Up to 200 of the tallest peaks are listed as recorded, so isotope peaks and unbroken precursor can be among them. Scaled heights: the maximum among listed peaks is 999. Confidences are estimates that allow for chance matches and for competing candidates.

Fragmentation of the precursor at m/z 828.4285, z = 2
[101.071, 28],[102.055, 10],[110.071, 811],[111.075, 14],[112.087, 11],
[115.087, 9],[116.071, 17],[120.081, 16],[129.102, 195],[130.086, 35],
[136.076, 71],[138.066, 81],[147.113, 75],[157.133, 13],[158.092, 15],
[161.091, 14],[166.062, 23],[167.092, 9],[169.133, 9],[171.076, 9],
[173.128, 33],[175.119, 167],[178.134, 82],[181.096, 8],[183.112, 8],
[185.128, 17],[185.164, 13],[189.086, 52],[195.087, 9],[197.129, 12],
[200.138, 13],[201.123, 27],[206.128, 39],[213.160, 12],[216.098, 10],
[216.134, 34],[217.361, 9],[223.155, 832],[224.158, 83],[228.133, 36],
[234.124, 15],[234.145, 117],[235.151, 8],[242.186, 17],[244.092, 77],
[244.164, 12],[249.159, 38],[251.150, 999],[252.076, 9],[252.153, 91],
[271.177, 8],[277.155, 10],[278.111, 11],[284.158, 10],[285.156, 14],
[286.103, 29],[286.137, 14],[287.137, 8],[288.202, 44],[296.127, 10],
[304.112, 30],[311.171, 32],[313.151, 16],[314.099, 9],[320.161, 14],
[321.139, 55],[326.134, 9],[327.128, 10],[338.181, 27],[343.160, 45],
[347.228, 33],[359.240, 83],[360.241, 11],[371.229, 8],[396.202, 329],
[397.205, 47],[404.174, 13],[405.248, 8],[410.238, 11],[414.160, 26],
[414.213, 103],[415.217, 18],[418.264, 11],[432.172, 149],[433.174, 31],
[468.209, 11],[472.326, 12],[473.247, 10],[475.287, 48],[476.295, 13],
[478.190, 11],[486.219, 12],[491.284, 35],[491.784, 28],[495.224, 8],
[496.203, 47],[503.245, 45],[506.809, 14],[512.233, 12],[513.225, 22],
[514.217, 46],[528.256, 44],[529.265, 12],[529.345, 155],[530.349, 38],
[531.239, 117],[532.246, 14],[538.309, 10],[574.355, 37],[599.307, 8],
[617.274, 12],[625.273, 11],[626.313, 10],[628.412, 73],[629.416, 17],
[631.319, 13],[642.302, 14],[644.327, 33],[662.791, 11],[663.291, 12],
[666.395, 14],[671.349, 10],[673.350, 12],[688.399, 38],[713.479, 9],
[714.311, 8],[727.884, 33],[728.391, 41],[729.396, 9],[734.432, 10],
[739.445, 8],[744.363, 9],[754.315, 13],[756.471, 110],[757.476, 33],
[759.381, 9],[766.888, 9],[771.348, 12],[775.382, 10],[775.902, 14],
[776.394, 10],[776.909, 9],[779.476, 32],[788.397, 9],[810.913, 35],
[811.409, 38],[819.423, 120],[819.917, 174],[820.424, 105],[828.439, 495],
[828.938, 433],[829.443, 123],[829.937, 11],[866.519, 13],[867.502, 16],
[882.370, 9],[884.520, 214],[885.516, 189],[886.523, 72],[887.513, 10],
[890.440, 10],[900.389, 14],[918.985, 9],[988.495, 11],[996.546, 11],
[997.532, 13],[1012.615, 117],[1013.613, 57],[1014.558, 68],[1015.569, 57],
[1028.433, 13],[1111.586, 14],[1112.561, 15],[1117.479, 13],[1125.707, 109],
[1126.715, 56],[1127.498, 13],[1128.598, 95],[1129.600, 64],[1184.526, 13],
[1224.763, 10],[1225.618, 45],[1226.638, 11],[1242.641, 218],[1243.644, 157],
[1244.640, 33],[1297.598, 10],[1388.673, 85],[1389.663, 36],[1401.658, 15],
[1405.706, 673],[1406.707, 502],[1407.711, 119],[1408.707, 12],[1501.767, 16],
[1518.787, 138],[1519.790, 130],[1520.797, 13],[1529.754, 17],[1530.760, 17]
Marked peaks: 175.119 = y1; 288.202 = y2; 359.240 = y3; 472.326 = y4; 529.345 = y5; 628.412 = y6; 756.471 = y7; 1014.558 = y9; 1128.598 = y10; 1242.641 = y11; 1405.706 = y12; 1518.787 = y13; 251.150 = b2; 414.213 = b3; 528.256 = b4; 642.302 = b5; 900.389 = b7; 1028.433 = b8; 1184.526 = b10; 158.092 = y1-NH3; 271.177 = y2-NH3; 739.445 = y7-NH3; 867.502 = y8-H2O; 996.546 = y9-H2O; 997.532 = y9-NH3; 1225.618 = y11-NH3; 1388.673 = y12-NH3; 1501.767 = y13-NH3; 396.202 = b3-H2O; 625.273 = b5-NH3; 754.315 = b6-NH3; 882.370 = b7-H2O; 223.155 = a2; 819.423 = precursor-H2O++; 819.917 = precursor-NH3++; 157.133 = LA-CO internal; 185.128 = LA internal; 200.138 = QV-CO internal; 216.098 = NE-CO internal; 228.133 = QV internal; 244.092 = NE internal; 249.159 = LY-CO internal; 277.155 = LY internal; 278.111 = YN internal; 285.156 = QVG internal; 486.219 = EEQV internal; 101.071 = imm Q; 102.055 = imm E; 110.071 = imm H; 112.087 = imm R-NH3; 136.076 = imm Y; 111.075 = imm H isotope; 224.158 = a2 isotope; 252.153 = b2 isotope; 360.241 = y3 isotope; 397.205 = b3-H2O isotope; 415.217 = b3 isotope; 530.349 = y5 isotope; 629.416 = y6 isotope; 757.476 = y7 isotope; 820.424 = precursor-NH3++ isotope; 1015.569 = y9 isotope; 1129.600 = y10 isotope; 1243.644 = y11 isotope; 1244.640 = y11 2nd isotope; 1406.707 = y12 isotope; 1407.711 = y12 2nd isotope; 1408.707 = y12 3rd isotope; 1519.790 = y13 isotope; 1520.797 = y13 2nd isotope
Putative peptide: HLYNNEEQVGLAIR (0.99)
Modified residues: none | Share of listed intensity explained: 61% | Bonds covered: 12 of 13 | Measured neutral mass: 1654.842 Da | Order not fixed by the main ion series: none
Probable second peptide in the scan: STDQVIKPVNVGALSK [z=2] - 147.113 = y1; 189.086 = b2; 234.145 = y2; 304.112 = b3; 347.228 = y3; 418.264 = y4; 432.172 = b4; 475.287 = y5; 531.239 = b5; 574.355 = y6; 644.327 = b6; 688.399 = y7; 884.520 = y9; 1012.615 = y10; 1224.763 = y12

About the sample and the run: Sample from Homo sapiens. Experimental condition: run type: fraction series; strain: MHCC97H; material: cells; health: hepatocellular carcinoma; method: Q Exactive, data-dependent LC-MS/MS. Peptide fragmentation: HCD.